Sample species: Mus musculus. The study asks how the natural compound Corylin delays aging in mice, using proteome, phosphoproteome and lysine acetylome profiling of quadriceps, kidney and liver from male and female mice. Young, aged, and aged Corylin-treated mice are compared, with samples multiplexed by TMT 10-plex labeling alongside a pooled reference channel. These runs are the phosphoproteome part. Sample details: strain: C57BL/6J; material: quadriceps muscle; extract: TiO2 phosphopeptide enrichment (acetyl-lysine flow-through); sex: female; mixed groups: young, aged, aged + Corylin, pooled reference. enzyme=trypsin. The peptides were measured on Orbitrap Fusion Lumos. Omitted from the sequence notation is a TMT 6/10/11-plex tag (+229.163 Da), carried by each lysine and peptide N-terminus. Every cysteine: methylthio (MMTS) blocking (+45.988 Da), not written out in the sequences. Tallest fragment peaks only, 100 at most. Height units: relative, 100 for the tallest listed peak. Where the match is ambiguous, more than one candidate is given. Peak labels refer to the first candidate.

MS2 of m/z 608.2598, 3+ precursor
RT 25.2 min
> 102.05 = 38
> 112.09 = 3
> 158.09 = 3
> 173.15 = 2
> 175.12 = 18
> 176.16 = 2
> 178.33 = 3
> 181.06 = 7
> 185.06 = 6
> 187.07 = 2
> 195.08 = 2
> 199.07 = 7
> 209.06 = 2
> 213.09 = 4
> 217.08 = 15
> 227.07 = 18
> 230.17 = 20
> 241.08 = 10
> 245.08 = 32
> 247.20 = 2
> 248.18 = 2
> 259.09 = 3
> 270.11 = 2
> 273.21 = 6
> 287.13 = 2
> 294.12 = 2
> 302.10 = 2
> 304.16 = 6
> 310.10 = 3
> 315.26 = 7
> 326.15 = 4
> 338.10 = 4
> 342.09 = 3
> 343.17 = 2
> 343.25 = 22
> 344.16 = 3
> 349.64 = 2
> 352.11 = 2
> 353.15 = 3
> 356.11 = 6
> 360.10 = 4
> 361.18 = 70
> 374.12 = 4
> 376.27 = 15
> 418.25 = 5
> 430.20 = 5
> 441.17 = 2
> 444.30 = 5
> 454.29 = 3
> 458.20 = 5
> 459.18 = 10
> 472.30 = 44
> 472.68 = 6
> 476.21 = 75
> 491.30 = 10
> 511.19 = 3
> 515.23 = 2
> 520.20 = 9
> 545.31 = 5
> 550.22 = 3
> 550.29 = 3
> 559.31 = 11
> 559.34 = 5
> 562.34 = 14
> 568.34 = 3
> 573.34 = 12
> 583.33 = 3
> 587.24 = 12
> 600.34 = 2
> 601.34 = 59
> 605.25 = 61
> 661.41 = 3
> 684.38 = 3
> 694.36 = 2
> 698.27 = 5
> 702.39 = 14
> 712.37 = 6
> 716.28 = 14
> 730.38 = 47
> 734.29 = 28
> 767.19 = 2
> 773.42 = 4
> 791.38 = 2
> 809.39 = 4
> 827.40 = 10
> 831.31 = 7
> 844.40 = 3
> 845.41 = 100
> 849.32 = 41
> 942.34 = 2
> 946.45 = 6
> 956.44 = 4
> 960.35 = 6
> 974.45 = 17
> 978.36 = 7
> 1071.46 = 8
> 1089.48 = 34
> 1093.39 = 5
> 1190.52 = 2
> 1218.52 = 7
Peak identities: Imm-E at 102.05, Imm-R-NH3 at 112.09, y1-NH3 at 158.09, y1 at 175.12, int GE at 187.07, int ED-CO at 217.08, int ED-H2O at 227.07, tag ion at 230.17, int EE-H2O at 241.08, int ED at 245.08, int EE at 259.09, y2-NH3 at 287.13, y5-H2O^2+ at 294.12, int EDG at 302.10, y2 at 304.16, a1 at 315.26, int DED-H2O at 342.09, y3-H2O at 343.17, b1 at 343.25, y3-NH3 at 344.16, int EED-H2O at 356.11, int DED at 360.10, y3 at 361.18, int EED at 374.12, a2 at 444.30, b2-H2O at 454.29, y4-H2O at 458.20, y4-NH3 at 459.18, b2 at 472.30, y4 at 476.21, a3 at 573.34, b3-H2O at 583.33, y5-H2O at 587.24, b3 at 601.34, y5 at 605.25, a4 at 702.39, b4-H2O at 712.37, y6-H2O at 716.28, b4 at 730.38, y6 at 734.29, b5-H2O at 827.40, y7-H2O at 831.31, b5 at 845.41, y7 at 849.32, a6 at 946.45, b6-H2O at 956.44, y8-H2O at 960.35, b6 at 974.45, y8 at 978.36, b7-H2O at 1071.46, b7 at 1089.48, y9 at 1093.39, a8 at 1190.52, b8 at 1218.52
Shortlist: {"LEEEDEDEEDGER": "very high, 99%"}
Modified residues: only the fixed ones
Formula: C69[13C]4H112N17[15N]O36
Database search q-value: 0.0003
Observed mass: 1821.758 Da
Order taken from the database: none